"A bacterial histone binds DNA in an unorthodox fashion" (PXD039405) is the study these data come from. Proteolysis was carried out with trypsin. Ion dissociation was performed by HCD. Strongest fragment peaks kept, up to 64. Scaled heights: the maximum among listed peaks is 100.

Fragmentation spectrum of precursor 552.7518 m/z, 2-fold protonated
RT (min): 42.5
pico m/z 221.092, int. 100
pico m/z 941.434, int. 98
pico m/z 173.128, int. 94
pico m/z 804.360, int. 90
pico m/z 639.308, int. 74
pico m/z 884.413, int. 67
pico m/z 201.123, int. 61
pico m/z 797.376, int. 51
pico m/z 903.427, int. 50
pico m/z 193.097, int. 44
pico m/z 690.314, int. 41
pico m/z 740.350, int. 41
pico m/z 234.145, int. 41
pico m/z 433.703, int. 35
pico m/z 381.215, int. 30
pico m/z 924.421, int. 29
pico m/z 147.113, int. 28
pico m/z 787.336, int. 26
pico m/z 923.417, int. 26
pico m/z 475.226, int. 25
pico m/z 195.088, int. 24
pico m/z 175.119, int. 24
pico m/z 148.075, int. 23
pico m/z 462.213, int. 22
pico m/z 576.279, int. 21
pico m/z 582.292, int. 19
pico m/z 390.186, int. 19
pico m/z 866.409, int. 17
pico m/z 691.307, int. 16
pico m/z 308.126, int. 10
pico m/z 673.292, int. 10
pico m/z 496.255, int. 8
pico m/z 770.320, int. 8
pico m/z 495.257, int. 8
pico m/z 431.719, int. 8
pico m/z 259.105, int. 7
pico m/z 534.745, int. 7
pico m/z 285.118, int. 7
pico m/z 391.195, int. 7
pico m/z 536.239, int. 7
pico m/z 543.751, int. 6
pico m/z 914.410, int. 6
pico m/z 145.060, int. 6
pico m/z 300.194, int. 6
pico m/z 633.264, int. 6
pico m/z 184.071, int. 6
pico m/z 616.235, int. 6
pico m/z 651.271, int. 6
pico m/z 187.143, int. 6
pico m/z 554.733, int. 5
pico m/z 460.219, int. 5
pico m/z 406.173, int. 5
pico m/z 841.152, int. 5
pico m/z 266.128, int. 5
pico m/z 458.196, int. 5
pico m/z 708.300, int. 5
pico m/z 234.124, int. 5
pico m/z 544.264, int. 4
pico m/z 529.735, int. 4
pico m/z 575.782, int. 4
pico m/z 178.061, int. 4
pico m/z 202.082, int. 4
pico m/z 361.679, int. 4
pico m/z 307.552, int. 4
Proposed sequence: YGSGTGSNFSK, 0.99
PTMs: none | Formula: C47H69N13O18 | Error: +0.6 ppm | Intensity explained: 55% | Protein match: Vitamin B12-dependent ribonucleotide reductase (nrdJ, Q6MNP6) | Stretches of unproven order: none
Identified fragments:
145.060 int GS
147.113 y1
184.071 int SN-H2O
193.097 a2
202.082 int SN
221.092 b2
234.145 y2
259.105 int GSN
308.126 b3
361.679 y7-H2O 2+
381.215 y3
390.186 y8-H2O 2+
406.173 int GSNF
433.703 y9-H2O 2+
462.213 y10-H2O 2+
495.257 y4
543.751 parent-H2O 2+
582.292 y5
639.308 y6
740.350 y7
797.376 y8
866.409 y9-H2O
884.413 y9
923.417 y10-H2O
924.421 y10-H2O M+1
941.434 y10